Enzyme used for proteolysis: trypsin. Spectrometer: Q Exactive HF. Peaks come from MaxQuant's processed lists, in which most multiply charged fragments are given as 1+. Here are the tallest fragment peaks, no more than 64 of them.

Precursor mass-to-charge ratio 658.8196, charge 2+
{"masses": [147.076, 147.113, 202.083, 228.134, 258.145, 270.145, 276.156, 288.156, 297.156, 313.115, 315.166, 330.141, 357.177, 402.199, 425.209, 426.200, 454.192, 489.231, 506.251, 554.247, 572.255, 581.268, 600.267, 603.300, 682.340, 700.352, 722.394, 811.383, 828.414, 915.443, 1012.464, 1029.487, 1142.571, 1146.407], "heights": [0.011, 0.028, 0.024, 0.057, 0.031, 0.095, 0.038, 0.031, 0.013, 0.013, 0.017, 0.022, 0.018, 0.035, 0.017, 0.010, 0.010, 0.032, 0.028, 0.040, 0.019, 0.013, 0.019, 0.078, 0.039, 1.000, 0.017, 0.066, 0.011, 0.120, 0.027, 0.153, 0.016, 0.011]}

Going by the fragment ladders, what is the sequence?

The precursor sits at m/z 658.8196 with charge 2+, so the neutral mass is 1315.625 Da.

Reading the y ions from the C-terminus, with water plus a proton (19.018) as the start:
y1 147.113: +128.095 = K
y2 276.156: +129.043 = E
y4 506.251: +230.095 = maybe E + T, or M + V; order not shown
y5 603.300: +97.049 = P
y6 700.352: +97.052 = P
y7 828.414: +128.062 = Q
y8 915.443: +87.029 = S
y9 1029.487: +114.044 = N
y10 1142.571: +113.084 = L/I
MH+ minus the last y ion: 174.06 = maybe A + C, or S + S; order not shown

b ladder (N-terminus first), start = proton (1.007):
b ion 288.156: +287.149 = maybe M + R; order not shown
b ion 402.199: +114.043 = N
b ion 489.231: +87.032 = S

The steps fix <gap 174.06>LNSQPP<gap 230.095>EK, where a mass stands for residues that they leave open. Each L may be isoleucine.

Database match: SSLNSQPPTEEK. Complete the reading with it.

Gap 174.06 -> SS (174.064)
Gap 230.095 -> TE (230.090)
The whole peptide comes to 1315.626 Da, against 1315.625 measured.

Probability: 0.99
What each peak is: [(147.076, "a2"), (147.113, "y1"), (202.083, "internal-NS"), (228.134, "internal-LN"), (258.145, "y2-H2O"), (270.145, "b3-H2O"), (276.156, "y2"), (288.156, "b3"), (297.156, "internal-SLN-H2O"), (315.166, "internal-SLN"), (330.141, "internal-NSQ"), (402.199, "b4"), (489.231, "b5"), (506.251, "y4"), (554.247, "internal-PPTEE"), (600.267, "b6-NH3"), (603.300, "y5"), (682.340, "y6-H2O"), (700.352, "y6"), (828.414, "y7"), (915.443, "y8"), (1012.464, "y9-NH3"), (1029.487, "y9"), (1142.571, "y10")]